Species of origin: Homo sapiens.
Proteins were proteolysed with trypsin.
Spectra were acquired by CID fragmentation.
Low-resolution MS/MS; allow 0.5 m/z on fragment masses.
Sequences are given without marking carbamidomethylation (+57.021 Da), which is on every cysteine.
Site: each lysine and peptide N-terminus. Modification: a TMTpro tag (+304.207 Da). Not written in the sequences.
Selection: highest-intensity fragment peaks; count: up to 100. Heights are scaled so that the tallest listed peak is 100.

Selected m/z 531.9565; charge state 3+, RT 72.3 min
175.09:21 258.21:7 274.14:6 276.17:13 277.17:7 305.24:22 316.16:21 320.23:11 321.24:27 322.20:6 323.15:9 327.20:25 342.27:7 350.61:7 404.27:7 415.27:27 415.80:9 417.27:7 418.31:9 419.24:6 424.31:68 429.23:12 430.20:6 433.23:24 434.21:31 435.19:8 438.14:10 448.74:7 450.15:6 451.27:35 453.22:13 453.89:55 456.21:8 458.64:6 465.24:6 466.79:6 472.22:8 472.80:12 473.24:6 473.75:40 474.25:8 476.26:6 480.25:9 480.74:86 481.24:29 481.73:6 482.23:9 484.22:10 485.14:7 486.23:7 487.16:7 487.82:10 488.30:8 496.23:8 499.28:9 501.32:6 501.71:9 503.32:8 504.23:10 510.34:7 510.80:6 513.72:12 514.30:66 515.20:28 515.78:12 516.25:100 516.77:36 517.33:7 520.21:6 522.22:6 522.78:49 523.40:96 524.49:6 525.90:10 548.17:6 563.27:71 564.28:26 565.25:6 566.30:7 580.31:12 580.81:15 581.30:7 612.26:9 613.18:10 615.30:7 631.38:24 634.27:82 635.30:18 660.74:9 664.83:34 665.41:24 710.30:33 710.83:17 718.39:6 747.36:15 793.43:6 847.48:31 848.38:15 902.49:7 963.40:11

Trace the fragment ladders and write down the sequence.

Converting the precursor at m/z 531.9565 (3+) to neutral mass gives 1592.848 Da.

y series | from C-terminus | start H2O + H+ (19.018):
y1 175.09: +156.07 = R
y2 274.14: +99.05 = V
y3 434.21: +160.07 = C(+57.02)
y4 563.27: +129.06 = E
y5 634.27: +71.00 = A
y6 747.36: +113.09 = L/I
y8 963.40: +216.04 = a gap that fits D + T, or E + S (order open)
From: last y ion; to: whole peptide (MH+); difference: 630.45 = perhaps Y + Y, after taking off the terminal +304.21

With a proton (1.007) as the starting point, the b ladder from the N-terminus reads:
b1 433.23: +432.22 = Q with the terminal +304.21
b3 631.38: +198.15 = a gap that fits P + T, or V + V (order open)
b4 718.39: +87.01 = S
b5 847.48: +129.09 = E

These steps get as far as Q[198.15 Da]SELAECVR, leaving the gaps open. Each L may be isoleucine.

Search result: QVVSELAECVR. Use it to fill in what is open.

198.15 = VV (calculated 198.137)
The peptide's calculated mass is 1592.852 Da.

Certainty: 99%
Peak labels:
  175.09 y1
  274.14 y2
  415.27 b5-H2O²⁺
  424.31 b5²⁺
  433.23 b1
  434.21 y3
  435.19 y3+i
  480.74 b6²⁺
  514.30 b2-H2O
  515.20 b2-H2O+i
  516.25 b7²⁺
  525.90 prec-H2O³⁺
  563.27 y4
  564.28 y4+i
  580.81 b8²⁺
  631.38 b3
  634.27 y5
  635.30 y5+i
  660.74 b9²⁺
  710.30 b10²⁺
  718.39 b4
  747.36 y6
  847.48 b5
  848.38 b5+i
  963.40 y8